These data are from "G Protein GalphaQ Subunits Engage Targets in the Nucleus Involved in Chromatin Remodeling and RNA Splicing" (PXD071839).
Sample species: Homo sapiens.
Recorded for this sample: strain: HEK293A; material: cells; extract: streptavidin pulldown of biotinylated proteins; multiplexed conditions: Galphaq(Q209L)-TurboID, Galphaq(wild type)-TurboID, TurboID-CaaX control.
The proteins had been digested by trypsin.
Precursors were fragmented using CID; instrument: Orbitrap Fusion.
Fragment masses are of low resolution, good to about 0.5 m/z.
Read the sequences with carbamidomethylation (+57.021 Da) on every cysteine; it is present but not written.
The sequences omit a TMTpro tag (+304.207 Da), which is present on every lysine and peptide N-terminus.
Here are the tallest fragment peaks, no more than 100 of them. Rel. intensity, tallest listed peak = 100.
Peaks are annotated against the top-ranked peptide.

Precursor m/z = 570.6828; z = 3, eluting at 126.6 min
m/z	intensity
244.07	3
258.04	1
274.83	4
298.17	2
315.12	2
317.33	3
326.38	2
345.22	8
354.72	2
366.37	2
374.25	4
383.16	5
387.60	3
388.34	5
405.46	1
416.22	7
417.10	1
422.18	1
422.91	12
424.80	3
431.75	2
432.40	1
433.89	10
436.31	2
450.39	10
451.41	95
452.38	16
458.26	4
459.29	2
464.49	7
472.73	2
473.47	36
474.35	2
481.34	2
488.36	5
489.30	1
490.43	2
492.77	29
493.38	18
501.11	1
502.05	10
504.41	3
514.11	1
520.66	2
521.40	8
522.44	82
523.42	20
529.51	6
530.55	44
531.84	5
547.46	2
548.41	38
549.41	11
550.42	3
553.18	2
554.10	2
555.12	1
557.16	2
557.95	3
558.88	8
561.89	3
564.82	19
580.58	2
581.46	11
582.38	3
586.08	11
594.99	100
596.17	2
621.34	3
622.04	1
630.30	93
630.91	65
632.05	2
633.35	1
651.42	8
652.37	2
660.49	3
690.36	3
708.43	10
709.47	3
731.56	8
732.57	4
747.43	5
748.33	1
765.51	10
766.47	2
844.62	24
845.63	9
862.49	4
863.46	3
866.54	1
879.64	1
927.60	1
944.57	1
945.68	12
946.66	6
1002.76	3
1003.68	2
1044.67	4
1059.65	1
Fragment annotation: b5^2 (422.91), y6^2 (433.89), y1 (451.41), y1+i (452.38), b6^2 (473.47), b7^2 (502.05), y2-H2O (504.41), b8-H2O^2 (521.40), y2 (522.44), y2+i (523.42), b8^2 (530.55), b2 (547.46), prec-H2O^3 (564.82), b9-H2O^2 (586.08), b9^2 (594.99), b10^2 (630.30), y3 (651.42), y3+i (652.37), b3 (660.49), y4 (708.43), y4+i (709.47), b4 (731.56), b4+i (732.57), y5 (765.51), y5+i (766.47), b5 (844.62), b5+i (845.63), y6 (866.54), b6 (945.68), b6+i (946.66), b7 (1002.76), b7+i (1003.68)
Possible sequences: {"LELALTGGEAK": "very high"}
PTMs: only the fixed ones | Molecular formula: C64[13C]14H134N14[15N]4O23 | Monoisotopic mass: 1709.0220 Da | Precursor mass error: +2.7 ppm | Matched intensity: 66% | Backbone bonds with an ion: 9 of 10 | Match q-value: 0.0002 | Organism: Homo sapiens | Order not shown by the fragments: L1-E2